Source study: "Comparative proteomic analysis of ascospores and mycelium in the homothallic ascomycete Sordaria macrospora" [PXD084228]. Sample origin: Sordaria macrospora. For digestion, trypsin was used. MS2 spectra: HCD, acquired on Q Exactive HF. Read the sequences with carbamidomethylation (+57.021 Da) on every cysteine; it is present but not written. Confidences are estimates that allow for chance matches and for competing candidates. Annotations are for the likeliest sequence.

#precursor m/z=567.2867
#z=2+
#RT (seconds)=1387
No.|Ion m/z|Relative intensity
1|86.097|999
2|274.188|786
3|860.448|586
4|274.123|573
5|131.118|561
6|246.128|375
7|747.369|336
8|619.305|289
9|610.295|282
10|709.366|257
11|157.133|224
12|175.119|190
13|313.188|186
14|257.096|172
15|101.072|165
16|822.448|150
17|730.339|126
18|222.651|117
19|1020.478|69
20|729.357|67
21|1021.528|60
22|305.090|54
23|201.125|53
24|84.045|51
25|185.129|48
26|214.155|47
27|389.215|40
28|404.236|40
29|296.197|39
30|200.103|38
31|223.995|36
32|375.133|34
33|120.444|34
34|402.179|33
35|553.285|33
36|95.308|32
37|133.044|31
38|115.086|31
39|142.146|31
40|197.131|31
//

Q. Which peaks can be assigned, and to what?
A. E-H2O immonium (84.045), L/I immonium (86.097), Q immonium (101.072), C(cam) immonium (133.044), y1 (175.119), a2 (246.128), b2 (274.123), y2 (274.188), y3 (389.215), internal CLQ (402.179), y5 (619.305), y6-H2O (729.357), y6-NH3 (730.339), y6 (747.369), y7 (860.448), y8 (1020.478)

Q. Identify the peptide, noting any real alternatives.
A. LCLQTEDVR
Estimated confidence: 0.99
Also possible: none close
Further peaks fit a co-eluting peptide: IAQLVGQSYR [z=2] - b2 (185.129), b3 (313.188), y5 (610.295), y6 (709.366), y7 (822.448)